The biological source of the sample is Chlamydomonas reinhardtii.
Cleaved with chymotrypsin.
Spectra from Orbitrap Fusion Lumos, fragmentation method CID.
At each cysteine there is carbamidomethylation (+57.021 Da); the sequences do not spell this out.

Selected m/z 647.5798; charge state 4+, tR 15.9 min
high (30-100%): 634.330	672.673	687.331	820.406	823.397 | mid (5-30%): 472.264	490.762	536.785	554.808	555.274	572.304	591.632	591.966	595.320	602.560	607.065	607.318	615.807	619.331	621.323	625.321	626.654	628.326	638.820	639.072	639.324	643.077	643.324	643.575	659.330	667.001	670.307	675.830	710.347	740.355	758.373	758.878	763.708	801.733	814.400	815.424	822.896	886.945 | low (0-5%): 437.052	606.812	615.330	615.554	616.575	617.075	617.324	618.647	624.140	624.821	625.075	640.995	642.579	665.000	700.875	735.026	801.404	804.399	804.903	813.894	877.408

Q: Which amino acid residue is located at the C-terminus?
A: Tyrosine, written Y.

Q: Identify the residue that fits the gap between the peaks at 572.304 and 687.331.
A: Between the peaks lies a gap of 115.027, matching aspartate (D), for which the residue mass is 115.027.

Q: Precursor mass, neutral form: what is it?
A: The value is 2586.290 Da, the product of (m/z − 1.00728) and 4.

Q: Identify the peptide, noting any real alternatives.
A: KGLSADDKKEYDEKAAKDKERY (confident)

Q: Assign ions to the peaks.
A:
595.320 y4+
710.347 y5+
490.762 y8++
554.808 y9++
619.331 y10++
758.373 y12++
822.896 y13++
886.945 y14++
591.632 y14+++
634.330 y15+++
672.673 y16+++
763.708 y19+++
801.404 y20+++
820.406 y21+++
615.554 y21++++
572.304 b6+
687.331 b7+
815.424 b8+
472.264 b9++
536.785 b10++
675.830 b12++
740.355 b13++
804.399 b14++
626.654 b17+++
665.000 b18+++
813.894 y13-H2O++
555.274 b6-NH3+
670.307 b7-NH3+
643.077 parent-H2O++++
643.324 parent-NH3++++
591.966 y14+++ M+1
615.807 y21++++ M+1
643.575 parent-NH3++++ M+1
758.878 y12++ M+1
801.733 y20+++ M+1
804.903 b14++ M+1
823.397 y13++ M+1